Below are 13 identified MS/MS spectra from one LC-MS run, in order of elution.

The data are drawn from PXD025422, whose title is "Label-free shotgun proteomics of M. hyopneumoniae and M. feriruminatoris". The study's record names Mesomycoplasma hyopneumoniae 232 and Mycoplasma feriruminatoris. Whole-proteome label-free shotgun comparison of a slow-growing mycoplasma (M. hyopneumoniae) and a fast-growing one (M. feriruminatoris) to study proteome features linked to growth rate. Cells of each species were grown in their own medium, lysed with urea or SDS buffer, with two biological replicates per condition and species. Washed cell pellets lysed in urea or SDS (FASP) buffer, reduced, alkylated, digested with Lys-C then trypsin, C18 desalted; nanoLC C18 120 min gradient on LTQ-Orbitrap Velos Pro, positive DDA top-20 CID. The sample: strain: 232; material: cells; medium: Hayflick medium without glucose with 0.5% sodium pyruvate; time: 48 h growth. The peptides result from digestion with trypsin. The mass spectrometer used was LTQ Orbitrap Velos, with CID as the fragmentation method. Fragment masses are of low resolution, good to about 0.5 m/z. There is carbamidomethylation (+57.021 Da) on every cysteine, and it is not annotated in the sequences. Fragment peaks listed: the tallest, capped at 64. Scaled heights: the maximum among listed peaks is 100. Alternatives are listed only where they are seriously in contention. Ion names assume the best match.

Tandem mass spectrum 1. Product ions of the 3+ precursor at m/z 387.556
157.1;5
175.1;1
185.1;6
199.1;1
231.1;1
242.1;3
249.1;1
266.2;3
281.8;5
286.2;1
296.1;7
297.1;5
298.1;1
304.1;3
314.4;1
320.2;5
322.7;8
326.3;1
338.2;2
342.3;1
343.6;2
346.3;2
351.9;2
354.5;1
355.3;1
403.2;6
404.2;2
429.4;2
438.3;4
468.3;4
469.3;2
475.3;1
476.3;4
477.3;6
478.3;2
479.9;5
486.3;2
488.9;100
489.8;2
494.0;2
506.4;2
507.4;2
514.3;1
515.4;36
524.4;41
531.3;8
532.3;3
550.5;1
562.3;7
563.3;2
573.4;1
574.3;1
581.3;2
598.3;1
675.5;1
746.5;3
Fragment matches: 346.3: y3, 562.3: y5, 281.8: y5²⁺, 338.2: y6²⁺, 746.5: y7, 438.3: y8²⁺, 488.9: y9²⁺, 524.4: y10²⁺, 185.1: b2, 486.3: b5, 515.4: y10-H2O²⁺, 468.3: b5-H2O, 157.1: a2, 563.3: y5 isotope
Candidate sequences:
- LATEAISEAKK (99%)

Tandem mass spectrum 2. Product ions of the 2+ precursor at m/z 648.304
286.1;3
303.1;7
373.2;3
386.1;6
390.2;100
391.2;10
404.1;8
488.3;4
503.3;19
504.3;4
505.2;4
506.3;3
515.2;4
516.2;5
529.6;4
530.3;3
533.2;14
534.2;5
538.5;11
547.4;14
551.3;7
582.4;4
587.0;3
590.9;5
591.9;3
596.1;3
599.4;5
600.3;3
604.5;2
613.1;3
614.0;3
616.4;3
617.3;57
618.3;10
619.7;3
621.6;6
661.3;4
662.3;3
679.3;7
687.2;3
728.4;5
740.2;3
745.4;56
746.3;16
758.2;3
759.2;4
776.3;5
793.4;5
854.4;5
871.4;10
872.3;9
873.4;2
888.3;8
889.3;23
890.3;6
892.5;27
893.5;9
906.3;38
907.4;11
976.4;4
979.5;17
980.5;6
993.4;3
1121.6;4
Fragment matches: 303.1: y2, 390.2: y3, 503.3: y4, 617.3: y5, 745.4: y6, 892.5: y7, 979.5: y8, 547.4: y9²⁺, 404.1: b4, 551.3: b5, 679.3: b6, 793.4: b7, 906.3: b8, 993.4: b9, 1121.6: b10, 286.1: y2-NH3, 599.4: y5-H2O, 728.4: y6-NH3, 538.5: y9-H2O²⁺, 386.1: b4-H2O, 533.2: b5-H2O, 661.3: b6-H2O, 776.3: b7-NH3, 888.3: b8-H2O, 889.3: b8-NH3, 976.4: b9-NH3, 391.2: y3 isotope, 504.3: y4 isotope, 618.3: y5 isotope, 746.3: y6 isotope, 890.3: b8-NH3 isotope, 893.5: y7 isotope, 907.4: b8 isotope, 980.5: y8 isotope
Candidate sequences:
- DSNSFQNISQR (99%)

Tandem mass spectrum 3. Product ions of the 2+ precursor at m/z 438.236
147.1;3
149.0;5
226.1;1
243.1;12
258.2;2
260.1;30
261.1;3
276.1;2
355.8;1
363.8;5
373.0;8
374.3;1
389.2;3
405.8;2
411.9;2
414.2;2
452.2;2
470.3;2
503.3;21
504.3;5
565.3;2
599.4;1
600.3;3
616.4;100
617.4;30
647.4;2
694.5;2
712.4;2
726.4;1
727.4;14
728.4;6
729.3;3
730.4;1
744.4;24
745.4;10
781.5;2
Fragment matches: 147.1: y1, 276.1: y2, 389.2: y3, 503.3: y4, 616.4: y5, 744.4: y6, 260.1: b2, 600.3: b5, 729.3: b6, 727.4: y6-NH3, 363.8: y6-H2O²⁺, 243.1: b2-NH3, 504.3: y4 isotope, 617.4: y5 isotope, 728.4: y6-NH3 isotope, 730.4: b6 isotope, 745.4: y6 isotope
Candidate sequences:
- MQINLEK (99%)

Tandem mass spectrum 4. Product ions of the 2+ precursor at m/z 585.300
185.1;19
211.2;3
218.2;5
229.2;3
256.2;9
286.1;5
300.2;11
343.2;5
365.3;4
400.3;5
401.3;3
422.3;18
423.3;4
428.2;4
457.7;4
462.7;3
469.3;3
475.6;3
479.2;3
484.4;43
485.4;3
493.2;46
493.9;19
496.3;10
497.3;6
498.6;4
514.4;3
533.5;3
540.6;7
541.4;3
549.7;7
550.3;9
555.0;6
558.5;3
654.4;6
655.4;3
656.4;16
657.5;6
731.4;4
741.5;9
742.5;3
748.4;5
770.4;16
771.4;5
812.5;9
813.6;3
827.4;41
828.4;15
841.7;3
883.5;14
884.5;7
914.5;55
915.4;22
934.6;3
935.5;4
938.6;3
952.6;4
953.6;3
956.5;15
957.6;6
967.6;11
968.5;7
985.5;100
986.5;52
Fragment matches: 218.2: y2, 365.3: y3, 422.3: y4, 656.4: y6, 770.4: y7, 827.4: y8, 914.5: y9, 985.5: y10, 493.2: y10²⁺, 185.1: b2, 256.2: b3, 343.2: b4, 400.3: b5, 514.4: b6, 748.4: b8, 952.6: b10, 967.6: y10-H2O, 484.4: y10-H2O²⁺, 496.3: b6-H2O, 731.4: b8-NH3, 934.6: b10-H2O, 935.5: b10-NH3, 423.3: y4 isotope, 657.5: y6 isotope, 771.4: y7 isotope, 828.4: y8 isotope, 915.4: y9 isotope, 953.6: b10 isotope, 986.5: y10 isotope
Candidate sequences:
- AIASGNAYGFAK (99%)

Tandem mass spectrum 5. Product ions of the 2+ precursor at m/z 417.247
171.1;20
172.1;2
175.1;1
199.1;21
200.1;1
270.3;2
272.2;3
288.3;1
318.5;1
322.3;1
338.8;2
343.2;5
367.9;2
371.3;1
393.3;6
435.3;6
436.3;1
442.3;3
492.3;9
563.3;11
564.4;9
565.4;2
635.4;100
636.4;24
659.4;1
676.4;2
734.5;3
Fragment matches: 288.3: y2, 435.3: y3, 564.4: y4, 635.4: y5, 734.5: y6, 199.1: b2, 659.4: b6, 171.1: a2, 436.3: y3 isotope, 565.4: y4 isotope, 636.4: y5 isotope
Candidate sequences:
- VVAEFLR (99%)

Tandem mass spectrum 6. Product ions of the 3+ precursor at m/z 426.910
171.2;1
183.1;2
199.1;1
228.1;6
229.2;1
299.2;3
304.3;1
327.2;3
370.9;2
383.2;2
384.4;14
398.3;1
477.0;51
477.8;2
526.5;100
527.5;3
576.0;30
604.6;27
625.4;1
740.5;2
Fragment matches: 383.2: y3, 625.4: y5, 740.5: y6, 370.9: y6²⁺, 477.0: y8²⁺, 526.5: y9²⁺, 576.0: y10²⁺, 384.4: y10³⁺, 604.6: y11²⁺, 228.1: b3, 327.2: b4, 299.2: a4
Candidate sequences:
- AGVVVIDELAHR (99%)

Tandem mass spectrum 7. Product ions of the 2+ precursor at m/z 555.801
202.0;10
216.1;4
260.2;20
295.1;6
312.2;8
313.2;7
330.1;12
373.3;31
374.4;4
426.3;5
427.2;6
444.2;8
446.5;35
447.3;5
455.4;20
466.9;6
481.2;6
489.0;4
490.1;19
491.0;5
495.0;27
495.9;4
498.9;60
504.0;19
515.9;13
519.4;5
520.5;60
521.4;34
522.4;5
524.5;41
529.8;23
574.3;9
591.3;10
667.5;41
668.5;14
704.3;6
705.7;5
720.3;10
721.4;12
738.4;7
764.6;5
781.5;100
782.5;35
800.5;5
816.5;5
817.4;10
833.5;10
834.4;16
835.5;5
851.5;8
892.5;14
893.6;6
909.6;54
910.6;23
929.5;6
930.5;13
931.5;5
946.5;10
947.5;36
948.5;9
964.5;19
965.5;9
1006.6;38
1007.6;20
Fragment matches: 260.2: y2, 373.3: y3, 520.5: y4, 667.5: y5, 781.5: y6, 909.6: y7, 455.4: y7²⁺, 498.9: y8²⁺, 330.1: b3, 444.2: b4, 591.3: b5, 738.4: b6, 851.5: b7, 964.5: b8, 764.6: y6-NH3, 892.5: y7-NH3, 312.2: b3-H2O, 426.3: b4-H2O, 427.2: b4-NH3, 574.3: b5-NH3, 720.3: b6-H2O, 721.4: b6-NH3, 833.5: b7-H2O, 834.4: b7-NH3, 946.5: b8-H2O, 947.5: b8-NH3, 374.4: y3 isotope, 668.5: y5 isotope, 782.5: y6 isotope, 835.5: b7-NH3 isotope, 893.6: y7-NH3 isotope, 910.6: y7 isotope, 948.5: b8-NH3 isotope, 965.5: b8 isotope
Candidate sequences:
- NSQNFFLIK (99%)

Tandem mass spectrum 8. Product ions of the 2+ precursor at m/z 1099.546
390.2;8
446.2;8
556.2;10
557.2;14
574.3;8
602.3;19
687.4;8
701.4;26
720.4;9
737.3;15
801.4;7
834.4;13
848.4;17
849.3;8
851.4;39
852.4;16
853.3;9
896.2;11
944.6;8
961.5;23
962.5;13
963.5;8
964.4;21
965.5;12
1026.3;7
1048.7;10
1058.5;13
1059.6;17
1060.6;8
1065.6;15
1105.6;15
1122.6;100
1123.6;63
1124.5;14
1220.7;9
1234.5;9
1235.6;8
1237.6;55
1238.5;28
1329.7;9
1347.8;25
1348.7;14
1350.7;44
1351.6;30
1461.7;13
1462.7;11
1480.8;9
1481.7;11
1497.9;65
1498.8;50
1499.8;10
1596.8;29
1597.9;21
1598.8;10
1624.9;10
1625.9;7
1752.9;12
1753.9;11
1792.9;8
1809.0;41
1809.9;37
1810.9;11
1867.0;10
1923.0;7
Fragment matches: 446.2: y4, 574.3: y5, 737.3: y6, 851.4: y7, 964.4: y8, 1065.6: y9, 1122.6: y10, 1237.6: y11, 1350.7: y12, 1497.9: y13, 1596.8: y14, 1809.0: y16, 1923.0: y17, 390.2: b3, 602.3: b5, 701.4: b6, 848.4: b7, 961.5: b8, 1234.5: b11, 1347.8: b12, 1461.7: b13, 1624.9: b14, 1752.9: b15, 1867.0: b16, 556.2: y5-H2O, 557.2: y5-NH3, 720.4: y6-NH3, 834.4: y7-NH3, 1480.8: y13-NH3, 944.6: b8-NH3, 1058.5: b9-H2O, 1059.6: b9-NH3, 1329.7: b12-H2O, 1105.6: y10-NH3 or a10, 849.3: b7 isotope, 852.4: y7 isotope, 962.5: b8 isotope, 965.5: y8 isotope, 1060.6: b9-NH3 isotope, 1123.6: y10 isotope, 1235.6: b11 isotope, 1238.5: y11 isotope, 1348.7: b12 isotope, 1351.6: y12 isotope, 1462.7: b13 isotope, 1498.8: y13 isotope, 1597.9: y14 isotope, 1625.9: b14 isotope, 1753.9: b15 isotope, 1809.9: y16 isotope
Candidate sequences:
- KFNPDVFLDGTINYQNQGK (99%)

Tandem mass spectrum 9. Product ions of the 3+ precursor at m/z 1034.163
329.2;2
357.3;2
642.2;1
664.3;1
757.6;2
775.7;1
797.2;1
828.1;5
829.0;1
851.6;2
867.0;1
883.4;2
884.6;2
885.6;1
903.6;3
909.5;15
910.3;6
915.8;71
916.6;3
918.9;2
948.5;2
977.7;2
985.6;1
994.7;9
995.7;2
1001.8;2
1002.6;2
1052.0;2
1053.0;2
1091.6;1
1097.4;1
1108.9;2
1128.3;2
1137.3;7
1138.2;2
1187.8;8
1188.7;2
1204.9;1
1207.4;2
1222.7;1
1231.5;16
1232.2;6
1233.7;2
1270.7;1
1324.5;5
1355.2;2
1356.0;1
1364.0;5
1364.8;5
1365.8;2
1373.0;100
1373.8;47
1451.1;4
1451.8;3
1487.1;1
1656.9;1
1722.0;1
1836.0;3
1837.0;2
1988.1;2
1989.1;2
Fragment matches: 909.5: y9, 828.1: y16²⁺, 884.6: y17²⁺, 994.7: y19²⁺, 1108.9: y21²⁺, 1137.3: y22²⁺, 1187.8: y23²⁺, 1231.5: y24²⁺, 1324.5: y25²⁺, 1373.0: y26²⁺, 1451.1: y28²⁺, 915.8: y26³⁺ or b18-H2O²⁺
Candidate sequences:
- SIGVPWSTGLDGYIGSEQTKDGTSSSSQQK (90%)

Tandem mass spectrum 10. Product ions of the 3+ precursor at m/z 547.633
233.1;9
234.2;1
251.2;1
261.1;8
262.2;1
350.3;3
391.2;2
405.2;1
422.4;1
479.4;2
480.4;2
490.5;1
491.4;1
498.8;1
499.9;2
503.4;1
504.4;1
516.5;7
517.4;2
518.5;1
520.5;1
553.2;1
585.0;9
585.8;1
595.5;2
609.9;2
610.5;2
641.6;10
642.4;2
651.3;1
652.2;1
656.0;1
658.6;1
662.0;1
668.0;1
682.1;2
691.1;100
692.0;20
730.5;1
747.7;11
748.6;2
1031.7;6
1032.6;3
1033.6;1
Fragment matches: 1031.7: y9, 516.5: y9²⁺, 585.0: y10²⁺, 641.6: y11²⁺, 691.1: y12²⁺, 747.7: y13²⁺, 261.1: b2, 682.1: y12-H2O²⁺, 233.1: a2, 1032.6: y9 isotope
Candidate sequences:
- FLVLHPGFFTSFTK (90%)

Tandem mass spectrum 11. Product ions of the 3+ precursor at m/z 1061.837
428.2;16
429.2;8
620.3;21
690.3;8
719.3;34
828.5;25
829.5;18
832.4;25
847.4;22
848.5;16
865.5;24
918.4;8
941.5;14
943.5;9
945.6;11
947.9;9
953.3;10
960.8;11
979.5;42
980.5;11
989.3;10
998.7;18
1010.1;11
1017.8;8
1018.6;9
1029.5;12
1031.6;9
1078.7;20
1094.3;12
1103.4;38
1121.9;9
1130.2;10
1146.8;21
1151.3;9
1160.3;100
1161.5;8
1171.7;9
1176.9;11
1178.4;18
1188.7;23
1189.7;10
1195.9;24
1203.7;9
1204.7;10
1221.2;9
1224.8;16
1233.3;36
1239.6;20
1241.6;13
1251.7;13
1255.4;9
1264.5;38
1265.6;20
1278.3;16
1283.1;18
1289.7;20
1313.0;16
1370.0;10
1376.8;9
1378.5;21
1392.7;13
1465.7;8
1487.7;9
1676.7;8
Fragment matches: 620.3: y5, 719.3: y6, 832.4: y7, 979.5: y8, 1078.7: y9, 1264.5: y11, 1392.7: y13, 947.9: y18²⁺, 998.7: y19²⁺, 1160.3: y22²⁺, 1195.9: y23²⁺, 1239.6: y24²⁺, 1370.0: y26²⁺, 865.5: b8, 1188.7: b11, 1289.7: b12, 1376.8: b13, 960.8: b19²⁺, 989.3: b20²⁺, 1103.4: b22²⁺, 1176.9: b23²⁺, 1233.3: b24²⁺, 1676.7: y16-NH3, 428.2: b4-H2O, 690.3: b6-NH3, 1171.7: b11-NH3, 847.4: y16²⁺ or b8-H2O, 980.5: y8 isotope, 1189.7: b11 isotope, 1265.6: y11 isotope
Candidate sequences:
- QGFINFSAPILTSNDGEGAGEVFIVDDENK (99%)

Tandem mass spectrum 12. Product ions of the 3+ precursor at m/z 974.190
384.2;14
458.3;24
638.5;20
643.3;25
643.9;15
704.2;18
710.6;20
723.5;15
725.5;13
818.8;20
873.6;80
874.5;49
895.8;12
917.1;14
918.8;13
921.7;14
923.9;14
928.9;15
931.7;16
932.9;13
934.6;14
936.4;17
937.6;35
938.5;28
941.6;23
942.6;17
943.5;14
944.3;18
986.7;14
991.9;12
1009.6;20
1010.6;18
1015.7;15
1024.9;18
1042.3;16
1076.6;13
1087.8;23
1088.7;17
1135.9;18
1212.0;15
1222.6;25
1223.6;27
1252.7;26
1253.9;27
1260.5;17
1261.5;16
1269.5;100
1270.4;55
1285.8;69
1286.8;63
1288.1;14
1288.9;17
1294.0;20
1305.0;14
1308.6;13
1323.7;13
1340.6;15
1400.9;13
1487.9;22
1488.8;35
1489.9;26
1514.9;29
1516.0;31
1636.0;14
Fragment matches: 710.6: y6, 873.6: y7, 986.7: y8, 1087.8: y9, 1285.8: y11, 1400.9: y12, 1514.9: y13, 1269.5: y23²⁺, 1305.0: y24²⁺, 1340.6: y25²⁺, 704.2: b15²⁺, 1636.0: b17, 818.8: b17²⁺, 1024.9: b21²⁺, 638.5: b14-H2O²⁺, 1015.7: b21-H2O²⁺, 931.7: b10 or y26³⁺, 874.5: y7 isotope, 1088.7: y9 isotope, 1286.8: y11 isotope, 1516.0: y13 isotope
Candidate sequences:
- AGLAAPILHSGFSAINDPTTIYSYLSIK (99%)

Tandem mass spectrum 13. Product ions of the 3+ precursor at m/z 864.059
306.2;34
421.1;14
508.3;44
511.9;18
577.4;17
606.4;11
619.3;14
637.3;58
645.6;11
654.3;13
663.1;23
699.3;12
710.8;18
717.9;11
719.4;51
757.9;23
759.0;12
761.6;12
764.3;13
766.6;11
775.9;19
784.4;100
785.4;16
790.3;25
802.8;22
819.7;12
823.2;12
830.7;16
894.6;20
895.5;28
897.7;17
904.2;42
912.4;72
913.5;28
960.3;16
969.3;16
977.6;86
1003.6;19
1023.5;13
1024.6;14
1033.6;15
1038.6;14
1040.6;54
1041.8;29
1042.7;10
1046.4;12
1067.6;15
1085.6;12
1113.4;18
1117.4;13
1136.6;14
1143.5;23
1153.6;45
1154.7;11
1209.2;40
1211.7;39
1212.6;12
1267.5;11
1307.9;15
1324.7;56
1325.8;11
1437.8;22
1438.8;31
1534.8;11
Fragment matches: 306.2: y2, 508.3: y4, 637.3: y5, 784.4: y6, 912.4: y7, 1040.6: y8, 1153.6: y9, 577.4: y9²⁺, 606.4: b11²⁺, 1324.7: b12, 663.1: b12²⁺, 1437.8: b13, 719.4: b13²⁺, 775.9: b14²⁺, 904.2: b16²⁺, 977.6: b17²⁺, 1023.5: y8-NH3, 1136.6: y9-NH3, 785.4: y6 isotope, 913.5: y7 isotope, 1041.8: y8 isotope, 1154.7: y9 isotope, 1325.8: b12 isotope
Candidate sequences:
- NSYGQGNNNFDLILQQFESDMR (99%)